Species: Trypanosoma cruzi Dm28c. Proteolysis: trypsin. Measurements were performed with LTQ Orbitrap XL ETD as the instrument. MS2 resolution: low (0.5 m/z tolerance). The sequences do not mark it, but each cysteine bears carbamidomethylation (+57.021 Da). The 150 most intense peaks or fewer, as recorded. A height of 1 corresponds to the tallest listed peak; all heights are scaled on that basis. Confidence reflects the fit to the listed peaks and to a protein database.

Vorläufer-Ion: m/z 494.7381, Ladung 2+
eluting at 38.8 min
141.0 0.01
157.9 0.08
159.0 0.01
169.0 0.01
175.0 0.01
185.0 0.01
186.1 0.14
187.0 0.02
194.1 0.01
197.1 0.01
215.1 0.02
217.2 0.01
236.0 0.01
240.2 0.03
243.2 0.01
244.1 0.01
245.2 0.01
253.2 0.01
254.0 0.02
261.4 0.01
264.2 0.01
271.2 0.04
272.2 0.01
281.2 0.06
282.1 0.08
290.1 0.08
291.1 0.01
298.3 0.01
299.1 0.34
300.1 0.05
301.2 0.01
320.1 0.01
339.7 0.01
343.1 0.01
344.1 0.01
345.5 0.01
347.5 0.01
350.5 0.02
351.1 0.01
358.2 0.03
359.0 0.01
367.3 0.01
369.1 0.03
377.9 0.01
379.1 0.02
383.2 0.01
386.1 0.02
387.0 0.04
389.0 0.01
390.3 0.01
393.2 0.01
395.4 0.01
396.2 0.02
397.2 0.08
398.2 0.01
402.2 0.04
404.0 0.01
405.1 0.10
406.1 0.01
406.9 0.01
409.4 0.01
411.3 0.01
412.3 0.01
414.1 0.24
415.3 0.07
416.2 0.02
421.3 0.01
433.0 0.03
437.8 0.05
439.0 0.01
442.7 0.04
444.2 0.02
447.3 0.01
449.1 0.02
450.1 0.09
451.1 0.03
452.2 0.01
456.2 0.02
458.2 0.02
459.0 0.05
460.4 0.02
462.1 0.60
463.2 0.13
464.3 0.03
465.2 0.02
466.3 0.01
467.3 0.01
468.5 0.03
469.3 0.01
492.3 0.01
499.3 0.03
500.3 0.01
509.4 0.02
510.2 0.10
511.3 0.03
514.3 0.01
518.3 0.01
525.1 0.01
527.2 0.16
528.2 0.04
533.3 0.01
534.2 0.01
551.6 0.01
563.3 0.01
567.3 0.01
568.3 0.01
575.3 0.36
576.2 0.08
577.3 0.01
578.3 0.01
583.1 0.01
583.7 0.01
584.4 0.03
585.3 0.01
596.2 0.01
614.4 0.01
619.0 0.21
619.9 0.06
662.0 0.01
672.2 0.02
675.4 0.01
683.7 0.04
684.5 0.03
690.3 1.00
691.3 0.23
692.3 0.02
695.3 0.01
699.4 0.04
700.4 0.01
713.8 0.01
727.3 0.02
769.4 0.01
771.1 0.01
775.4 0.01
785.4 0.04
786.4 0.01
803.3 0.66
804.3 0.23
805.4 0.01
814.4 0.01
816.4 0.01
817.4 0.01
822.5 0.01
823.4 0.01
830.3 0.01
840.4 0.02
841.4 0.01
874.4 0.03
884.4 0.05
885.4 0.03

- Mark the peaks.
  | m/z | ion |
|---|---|
| 290.1 | y2 +DR |
| 405.1 | y3 +D |
| 462.1 | y4 +G |
| 575.3 | y5 +L |
| 690.3 | y6 +D |
| 803.3 | y7 +L |
| 402.2 | y7(2+) |
| 874.4 | y8 +A |
| 437.8 | y8(2+) |
| 186.1 | b2 +NA |
| 299.1 | b3 +L |
| 414.1 | b4 +D |
| 527.2 | b5 +L |
| 584.4 | b6 +G |
| 699.4 | b7 +D |
| 387.0 | y3-18 |
| 672.2 | y6-18 |
| 785.4 | y7-18 |
| 281.2 | b3-18 |
| 282.1 | b3-17 |
| 397.2 | b4-17 |
| 510.2 | b5-17 |
| 271.2 | a3 |
| 157.9 | a2 or y1-17 |
| 398.2 | b4-17 iso1 |
| 406.1 | y3 iso1 |
| 415.3 | b4 iso1 |
| 463.2 | y4 iso1 |
| 511.3 | b5-17 iso1 |
| 528.2 | b5 iso1 |
| 576.2 | y5 iso1 |
| 691.3 | y6 iso1 |
| 700.4 | b7 iso1 |
| 786.4 | y7-18 iso1 |
| 804.3 | y7 iso1 |

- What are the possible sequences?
  NALDLGDDR, firm, 99%